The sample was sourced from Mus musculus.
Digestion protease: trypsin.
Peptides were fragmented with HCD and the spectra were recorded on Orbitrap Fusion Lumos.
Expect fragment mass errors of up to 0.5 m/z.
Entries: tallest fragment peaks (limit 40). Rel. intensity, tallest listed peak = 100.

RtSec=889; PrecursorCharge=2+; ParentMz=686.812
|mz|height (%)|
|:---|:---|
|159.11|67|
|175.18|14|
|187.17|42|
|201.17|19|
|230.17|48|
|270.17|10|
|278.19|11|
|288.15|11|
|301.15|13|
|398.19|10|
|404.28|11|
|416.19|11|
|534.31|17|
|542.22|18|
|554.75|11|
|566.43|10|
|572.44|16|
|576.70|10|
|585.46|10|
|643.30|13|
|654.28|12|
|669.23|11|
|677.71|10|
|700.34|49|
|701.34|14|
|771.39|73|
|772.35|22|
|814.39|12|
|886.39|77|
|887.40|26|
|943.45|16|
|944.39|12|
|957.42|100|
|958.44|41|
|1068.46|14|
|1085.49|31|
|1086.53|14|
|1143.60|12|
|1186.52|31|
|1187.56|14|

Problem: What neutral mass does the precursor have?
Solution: 1371.609 Da, from (m/z − 1.00728) × 2.

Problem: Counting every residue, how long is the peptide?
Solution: 13 residues.

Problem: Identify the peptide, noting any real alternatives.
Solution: SVTQADAGTYTCR
Probability correct: 99%

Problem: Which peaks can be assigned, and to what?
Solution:
ion	m/z
y1	175.18
y2	278.19
y4	542.22
y5	643.30
y6	700.34
y7	771.39
y8	886.39
y9	957.42
y10	1085.49
y11	1186.52
b2	187.17
b3	288.15
b4	416.19
y10-NH3	1068.46
y10-H2O++	534.31
b3-H2O	270.17
b4-H2O	398.19
b9-NH3	814.39
a2	159.11
prec-H2O++	677.71
y6 isotope	701.34
y7 isotope	772.35
y8 isotope	887.40
y9 isotope	958.44
y10 isotope	1086.53
y11 isotope	1187.56

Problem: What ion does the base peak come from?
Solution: m/z 957.42, ion y9, the last 9 residues (ADAGTYTCR), charge 1+.